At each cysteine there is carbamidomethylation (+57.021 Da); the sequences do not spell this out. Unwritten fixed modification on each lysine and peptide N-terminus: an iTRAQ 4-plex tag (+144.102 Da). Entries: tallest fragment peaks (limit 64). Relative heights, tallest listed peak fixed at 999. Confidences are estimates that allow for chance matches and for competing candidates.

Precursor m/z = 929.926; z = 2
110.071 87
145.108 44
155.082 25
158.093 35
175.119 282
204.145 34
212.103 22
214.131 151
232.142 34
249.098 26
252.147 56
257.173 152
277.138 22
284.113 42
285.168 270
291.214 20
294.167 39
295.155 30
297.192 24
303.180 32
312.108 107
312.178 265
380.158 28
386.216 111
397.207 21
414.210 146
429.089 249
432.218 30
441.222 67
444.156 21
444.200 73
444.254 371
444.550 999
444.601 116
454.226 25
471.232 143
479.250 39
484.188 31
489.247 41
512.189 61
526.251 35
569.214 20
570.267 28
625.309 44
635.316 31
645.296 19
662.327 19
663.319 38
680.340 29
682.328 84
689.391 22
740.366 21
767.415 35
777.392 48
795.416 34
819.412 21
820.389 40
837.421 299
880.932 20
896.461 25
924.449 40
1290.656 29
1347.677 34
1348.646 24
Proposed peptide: S[Phospho]AEGPGGLEPGLEEHR, probability 0.99
Modified residues: phosphorylation on S1 | Elemental formula: C72[13C]3H120N22[15N]O30P | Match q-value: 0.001 | Protein match: Protein FAM171A2 (FAM171A2, A8MVW0) | Location: 446-461 | Species: Homo sapiens | Measured neutral mass: 1857.837 Da
Fragment ions: 837.421 [y7], 175.119 [y1], 285.168 [b2-H3PO4], 312.178 [y2], 414.210 [b3-H3PO4], 471.232 [b4-H3PO4], 312.108 [b1], 110.071 [imm H], 682.328 [b7-H3PO4], 441.222 [y3], 512.189 [b3], 145.108 [intact tag], 625.309 [b6-H3PO4], 284.113 [a1], 820.389 [y7-NH3], 924.449 [b9-H3PO4], 294.167 [y2-H2O], 663.319 [int PGLEEH], 158.093 [y1-NH3], 526.251 [int PGLEE], 1347.677 [y13], 795.416 [b8-H3PO4], 484.188 [a3], 295.155 [y2-NH3], 1290.656 [y12], 570.267 [y4], 155.082 [int GP], 454.226 [int PGGLE], 212.103 [int GPG], 819.412 [y7-H2O], 740.366 [y6], 397.207 [int GLEP], 569.214 [b4], 880.932 [precursor-H3PO4^2+]

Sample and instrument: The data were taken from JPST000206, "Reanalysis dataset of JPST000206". The material is from Homo sapiens. enzyme=trypsin. Measured on LTQ Orbitrap Velos.